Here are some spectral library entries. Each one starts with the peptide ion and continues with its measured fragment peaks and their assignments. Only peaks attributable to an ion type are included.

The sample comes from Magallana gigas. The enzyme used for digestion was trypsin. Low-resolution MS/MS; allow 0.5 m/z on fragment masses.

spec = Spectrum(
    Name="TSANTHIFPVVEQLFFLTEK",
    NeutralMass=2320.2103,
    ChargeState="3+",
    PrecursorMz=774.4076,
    data={377.32: (211, "y3+"), 490.25: (146, "y4+"), 584.43: (239, "b11++"), 637.35: (320, "y5+"), 648.97: (182, "b12++"), 712.97: (550, "b13++"), 725.25: (173, "b7+ or y12++"), 784.39: (627, "y6+"), 785.48: (213, "y6+ 13C"), 843.07: (355, "b15++"), 872.50: (270, "b8+"), 873.57: (150, "b8+ 13C"), 897.51: (226, "y7+"), 898.61: (151, "y7+ 13C"), 916.66: (290, "b16++"), 973.16: (1000, "b17++"), 1023.69: (155, "b18++"), 1025.58: (143, "y8+"), 1068.56: (199, "b10+"), 1154.54: (136, "y9+")}
)
Estimated probability: 99%

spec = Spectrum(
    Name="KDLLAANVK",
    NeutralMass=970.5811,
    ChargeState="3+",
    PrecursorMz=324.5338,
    data={216.18: (180, "a2+ or y4++"), 229.15: (123, "y2-NH3+"), 235.72: (296, "b4++"), 251.72: (667, "y5++"), 271.24: (464, "b5++"), 357.31: (461, "b3+"), 358.35: (75, "b3+ 13C"), 360.29: (143, "y3+"), 364.84: (112, "y7++"), 431.33: (720, "y4+"), 432.31: (88, "y4+ 13C"), 470.32: (671, "b4+"), 471.32: (85, "b4+ 13C"), 502.32: (1000, "y5+"), 503.27: (182, "y5+ 13C"), 541.33: (134, "b5+")}
)
Estimated probability: 99%

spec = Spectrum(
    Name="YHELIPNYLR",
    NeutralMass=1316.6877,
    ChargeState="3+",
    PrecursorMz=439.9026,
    data={328.91: (99, "b5++"), 331.90: (1000, "y5++"), 425.34: (23, "b7-H2O++"), 451.30: (22, "y3+"), 515.95: (42, "b8++"), 543.28: (54, "b4+"), 544.27: (20, "b4+ 13C"), 565.42: (25, "y4+"), 656.36: (437, "b5+"), 657.36: (155, "b5+ 13C"), 662.37: (179, "y5+"), 663.38: (71, "y5+ 13C")}
)
Estimated probability: 99%

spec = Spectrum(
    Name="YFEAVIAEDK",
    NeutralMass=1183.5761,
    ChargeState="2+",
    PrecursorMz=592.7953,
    data={283.23: (406, "a2+"), 311.24: (290, "b2+"), 391.31: (65, "y3+"), 440.26: (162, "b3+"), 462.29: (226, "y4+"), 511.24: (218, "b4+"), 575.34: (570, "y5+"), 576.32: (111, "y5+ 13C"), 582.37: (94, "a5+"), 584.07: (679, "prec-H2O++"), 610.30: (155, "b5+"), 674.41: (278, "y6+"), 675.50: (103, "y6+ 13C"), 723.39: (162, "b6+"), 745.48: (389, "y7+"), 746.50: (135, "y7+ 13C"), 794.45: (89, "b7+"), 874.42: (1000, "y8+"), 875.48: (328, "y8+ 13C")}
)
Estimated probability: 99%

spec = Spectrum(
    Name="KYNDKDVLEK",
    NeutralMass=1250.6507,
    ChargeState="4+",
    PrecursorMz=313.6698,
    data={276.38: (556, "y2+"), 326.52: (140, "b8+++"), 382.93: (33, "b6++"), 424.12: (140, "y7++"), 432.62: (1000, "b7++"), 488.90: (33, "b8++")}
)
Estimated probability: 99%